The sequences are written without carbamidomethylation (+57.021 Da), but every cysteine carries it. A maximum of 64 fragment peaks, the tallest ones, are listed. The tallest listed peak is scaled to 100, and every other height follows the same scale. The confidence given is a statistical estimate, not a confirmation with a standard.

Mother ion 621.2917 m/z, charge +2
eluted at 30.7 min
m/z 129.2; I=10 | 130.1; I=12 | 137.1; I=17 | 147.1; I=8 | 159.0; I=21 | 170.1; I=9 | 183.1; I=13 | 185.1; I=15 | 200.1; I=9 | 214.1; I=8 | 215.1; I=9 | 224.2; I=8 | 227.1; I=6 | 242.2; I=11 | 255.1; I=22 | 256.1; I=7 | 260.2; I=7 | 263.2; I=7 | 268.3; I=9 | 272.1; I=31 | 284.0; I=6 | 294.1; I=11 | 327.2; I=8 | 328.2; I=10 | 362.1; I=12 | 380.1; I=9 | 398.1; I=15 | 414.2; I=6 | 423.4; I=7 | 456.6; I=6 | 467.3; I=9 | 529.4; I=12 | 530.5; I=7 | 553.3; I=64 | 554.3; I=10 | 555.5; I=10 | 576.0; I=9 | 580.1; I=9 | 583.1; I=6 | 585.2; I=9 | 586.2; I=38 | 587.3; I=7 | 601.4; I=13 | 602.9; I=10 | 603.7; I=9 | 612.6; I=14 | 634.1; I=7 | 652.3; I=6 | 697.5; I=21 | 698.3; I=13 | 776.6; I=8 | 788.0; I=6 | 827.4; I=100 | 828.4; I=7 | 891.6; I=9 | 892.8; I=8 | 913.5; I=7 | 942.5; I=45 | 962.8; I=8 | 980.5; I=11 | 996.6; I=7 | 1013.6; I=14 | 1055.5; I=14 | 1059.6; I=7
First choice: WLDPENSTNR[+10.0083] (confidence 99%)
Modified residues: a heavy SILAC label on R10 | Elemental formula: C46[13C]6H78N12[15N]4O19 | Calculated mass: 1240.5712 Da | Precursor error: -1.9 ppm | Explained intensity: 28% | Cleavages seen: 5 of 9 | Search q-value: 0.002 | Protein: Protein ecdysoneless homolog (ECD, O95905) | Residues: 128-137 | Observed mass: 1240.569 Da | Residues the ladder does not order: P4-E5, N6-N9
Fragment ions: 185.1 (y1), 272.1 (a2), 414.2 (y7²⁺), 601.4 (y5), 612.6 (precursor-H2O²⁺), 827.4 (y7), 828.4 (y7 13C), 942.5 (y8), 1055.5 (y9)

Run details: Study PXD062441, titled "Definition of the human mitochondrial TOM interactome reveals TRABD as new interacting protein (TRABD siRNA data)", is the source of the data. The sample material stems from Homo sapiens. Recorded for this sample: strain: HEK293 Flp-In T-REx; material: whole cell lysate; medium: SILAC DMEM high glucose with 10% dialyzed FBS; time: 72 h after siRNA transfection; silac mix: TRABD siRNA versus non-targeting siRNA. enzyme=trypsin. The spectra come from Orbitrap Ascend, and fragmentation was by HCD. Fragment masses are of low resolution, good to about 0.5 m/z.